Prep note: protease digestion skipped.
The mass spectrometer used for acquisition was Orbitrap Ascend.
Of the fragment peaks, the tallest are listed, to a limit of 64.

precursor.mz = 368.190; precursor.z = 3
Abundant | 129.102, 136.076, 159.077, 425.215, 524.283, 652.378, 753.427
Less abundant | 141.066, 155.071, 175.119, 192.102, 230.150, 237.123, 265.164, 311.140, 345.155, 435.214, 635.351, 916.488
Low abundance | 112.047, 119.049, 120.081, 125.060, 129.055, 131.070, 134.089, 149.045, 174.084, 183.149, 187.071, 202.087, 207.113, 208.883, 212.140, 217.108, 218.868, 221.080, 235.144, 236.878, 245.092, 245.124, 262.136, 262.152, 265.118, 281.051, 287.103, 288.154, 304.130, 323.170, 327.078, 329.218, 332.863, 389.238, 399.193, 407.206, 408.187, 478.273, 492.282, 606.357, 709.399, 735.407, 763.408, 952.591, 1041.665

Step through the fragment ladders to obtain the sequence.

The precursor at m/z 368.190, charge 3+, has a neutral mass of 1101.548 Da.

For the y series, read from the C-terminus and start from water plus a proton (19.018):
y1 175.119: +156.101 = R
y2 262.152: +87.033 = S
y3 425.215: +163.063 = Y
y4 524.283: +99.068 = V
y5 652.378: +128.095 = K
y6 753.427: +101.049 = T
y7 916.488: +163.061 = Y
Gap between the last y ion and the whole peptide (MH+): 186.07 = a gap that may be W, or A + D, or E + G (this step gives no order)

What the steps support is [gap 186.07]YTKVYSR; they leave the rest open.

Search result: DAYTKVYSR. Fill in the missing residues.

186.07: DA, 186.064 by calculation
The peptide's calculated mass is 1101.545 Da.

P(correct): 0.99
Fragment assignments: 136.08 immonium Y, 159.08 a2, 175.12 y1, 187.07 b2, 212.14 int TK-H2O, 230.15 int TK, 237.12 int YT-CO, 245.12 y2-NH3, 262.15 y2, 265.12 int YT, 329.22 int TKV, 407.21 y3-H2O, 408.19 y3-NH3, 425.22 y3, 492.28 int YTKV, 524.28 y4, 635.35 y5-NH3, 652.38 y5, 753.43 y6, 916.49 y7